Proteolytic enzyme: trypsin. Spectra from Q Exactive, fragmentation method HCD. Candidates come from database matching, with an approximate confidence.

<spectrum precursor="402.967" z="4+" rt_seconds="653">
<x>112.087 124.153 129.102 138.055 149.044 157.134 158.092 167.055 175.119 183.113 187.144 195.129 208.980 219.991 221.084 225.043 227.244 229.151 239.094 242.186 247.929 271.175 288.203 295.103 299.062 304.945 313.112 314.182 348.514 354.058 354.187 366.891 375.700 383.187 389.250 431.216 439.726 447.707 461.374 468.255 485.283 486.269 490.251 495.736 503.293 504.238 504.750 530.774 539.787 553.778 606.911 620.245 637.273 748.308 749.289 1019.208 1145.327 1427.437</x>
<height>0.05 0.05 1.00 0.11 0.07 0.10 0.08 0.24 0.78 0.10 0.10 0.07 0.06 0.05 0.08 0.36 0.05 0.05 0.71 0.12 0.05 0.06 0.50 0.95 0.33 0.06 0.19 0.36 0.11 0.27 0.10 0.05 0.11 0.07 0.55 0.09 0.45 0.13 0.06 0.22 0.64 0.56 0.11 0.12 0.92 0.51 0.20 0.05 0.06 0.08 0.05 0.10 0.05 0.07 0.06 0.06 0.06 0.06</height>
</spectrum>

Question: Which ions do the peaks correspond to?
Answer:
175.119 y1+
288.203 y2+
389.250 y3+
195.129 y3++
503.293 y4+
242.186 b2+
375.700 b6++
439.726 b7++
553.778 b9++
158.092 y1-NH3+
271.175 y2-NH3+
485.283 y4-H2O+
486.269 y4-NH3+
431.216 b7-NH3++
495.736 b8-NH3++
112.087 immonium R-NH3

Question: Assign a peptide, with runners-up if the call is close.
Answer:
- LKQNHEQEVNTLR (98%)